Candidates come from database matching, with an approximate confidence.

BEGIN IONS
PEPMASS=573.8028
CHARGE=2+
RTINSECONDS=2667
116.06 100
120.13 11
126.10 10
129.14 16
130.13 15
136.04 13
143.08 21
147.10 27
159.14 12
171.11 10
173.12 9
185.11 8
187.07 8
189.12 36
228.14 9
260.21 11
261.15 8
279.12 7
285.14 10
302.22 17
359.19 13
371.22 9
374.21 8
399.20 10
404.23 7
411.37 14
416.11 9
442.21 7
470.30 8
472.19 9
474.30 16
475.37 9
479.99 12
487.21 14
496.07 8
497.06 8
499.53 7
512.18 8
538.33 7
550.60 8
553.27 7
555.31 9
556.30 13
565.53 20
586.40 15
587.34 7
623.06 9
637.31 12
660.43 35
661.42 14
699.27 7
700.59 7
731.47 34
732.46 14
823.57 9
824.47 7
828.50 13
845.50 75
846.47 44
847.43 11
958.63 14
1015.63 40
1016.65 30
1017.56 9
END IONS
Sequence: MGINAWDVIK (99%)
Molecular formula: C52H83N13O14S | Error: +0.6 ppm | Intensity explained: 52% | Bond coverage: 9 of 9 | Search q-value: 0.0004 | Protein match: Nucleotide sugar dehydrogenase (Ccel_2929, B8I8C3) | Position in protein: 233-242
Labelled peaks: 129.14 y1-18 | 147.10 y1 | 159.14 imm W | 171.11 b2-18 | 189.12 b2 | 260.21 y2 | 302.22 b3 | 359.19 y3 | 399.20 b4-17 | 416.11 b4 | 470.30 b5-17 | 474.30 y4 | 479.99 y8(2+) | 487.21 b5 | 660.43 y5 | 661.42 y5 13C | 731.47 y6 | 732.46 y6 13C | 828.50 y7-17 | 845.50 y7 | 846.47 y7 13C | 958.63 y8 | 1015.63 y9 | 1016.65 y9 13C

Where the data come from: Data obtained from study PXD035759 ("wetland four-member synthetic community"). The sample: organism: Ruminiclostridium cellulolyticum + Desulfovibrio vulgaris + Methanospirillum hungatei + Methanosaeta concilii; strain: H10 + Hildenborough + JF-1 + GP6; material: cells (quad-culture cell pellet); medium: modified VM medium with 10 g/L cellulose. Digestion was done with trypsin. Data were collected with HCD fragmentation on LTQ Orbitrap Elite. Low-resolution MS/MS; allow 0.5 m/z on fragment masses.